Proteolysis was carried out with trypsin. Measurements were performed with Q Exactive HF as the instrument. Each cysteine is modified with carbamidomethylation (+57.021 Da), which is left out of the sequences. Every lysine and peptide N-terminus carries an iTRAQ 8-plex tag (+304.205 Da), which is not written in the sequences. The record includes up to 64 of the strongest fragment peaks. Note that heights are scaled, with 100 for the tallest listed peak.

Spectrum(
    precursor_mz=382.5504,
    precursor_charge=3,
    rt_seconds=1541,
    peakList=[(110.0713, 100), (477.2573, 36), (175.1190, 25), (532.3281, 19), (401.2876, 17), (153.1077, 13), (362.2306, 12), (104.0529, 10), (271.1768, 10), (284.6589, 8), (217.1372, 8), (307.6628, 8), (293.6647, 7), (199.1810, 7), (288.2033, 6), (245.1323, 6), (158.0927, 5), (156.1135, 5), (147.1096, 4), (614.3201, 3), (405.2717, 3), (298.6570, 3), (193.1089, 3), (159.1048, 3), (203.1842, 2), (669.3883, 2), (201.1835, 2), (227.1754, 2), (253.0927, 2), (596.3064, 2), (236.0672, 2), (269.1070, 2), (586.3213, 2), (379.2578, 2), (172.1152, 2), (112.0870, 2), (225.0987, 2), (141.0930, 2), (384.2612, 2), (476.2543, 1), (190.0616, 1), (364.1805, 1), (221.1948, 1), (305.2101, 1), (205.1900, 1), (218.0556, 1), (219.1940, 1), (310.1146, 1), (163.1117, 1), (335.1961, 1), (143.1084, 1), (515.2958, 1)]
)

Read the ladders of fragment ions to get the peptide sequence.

Neutral precursor mass: 1144.629 Da, from m/z 382.5504 at charge 3+.

y series, read from the C-terminus, beginning at water plus a proton (19.018):
y1 175.1190: +156.1012 = R
y2 288.2033: +113.0843 = L/I
y3 401.2876: +113.0843 = L/I
y4 532.3281: +131.0405 = M
y5 669.3883: +137.0602 = H
Gap between the last y ion and the whole peptide (MH+): 476.25 = a gap, perhaps D + G, after taking off the terminal +304.21

b-ion ladder, read starting at the N-terminus, from a single proton (1.007):
b1 362.2306: +361.2233 = G with the terminal +304.21
b2 477.2573: +115.0267 = D
b3 614.3201: +137.0628 = H

The peptide comes out as GDHMIIR, calculated mass 1144.633 Da. Note that the steps do not separate L from I.

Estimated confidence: 0.99
Marked peaks:
175.1190 → y1
288.2033 → y2
401.2876 → y3
532.3281 → y4
669.3883 → y5
335.1961 → y5 2+
362.2306 → b1
477.2573 → b2
614.3201 → b3
307.6628 → b3 2+
158.0927 → y1-NH3
271.1768 → y2-NH3
384.2612 → y3-NH3
515.2958 → y4-NH3
596.3064 → b3-H2O
298.6570 → b3-H2O 2+
364.1805 → b4-H2O 2+
586.3213 → a3
199.1810 → II-CO internal
217.1372 → MI-CO internal
225.0987 → DH-CO internal
227.1754 → II internal
245.1323 → MI internal
253.0927 → DH internal
269.1070 → HM internal
104.0529 → immonium M
110.0713 → immonium H
112.0870 → immonium R-NH3
305.2101 → tag ion